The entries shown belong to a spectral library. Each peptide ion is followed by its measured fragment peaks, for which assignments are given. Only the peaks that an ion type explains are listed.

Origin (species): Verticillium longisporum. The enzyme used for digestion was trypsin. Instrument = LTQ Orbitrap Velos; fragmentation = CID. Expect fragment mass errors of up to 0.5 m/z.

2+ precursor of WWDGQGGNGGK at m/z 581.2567
261.3 5 y3
345.2 9 a2
373.2 18 b2
375.3 4 y4
432.3 6 y5
488.1 8 b3
489.3 34 y6
572.4 27 precursor-H2O(2+)
617.2 5 y7
656.2 12 b5-NH3
673.3 6 b5
674.5 23 y8
675.6 3 y8 isotope
713.3 4 b6-NH3
769.3 3 b7-H2O
789.3 100 y9
790.4 14 y9 isotope
975.3 9 y10
1015.4 10 b10
Posterior probability: 99%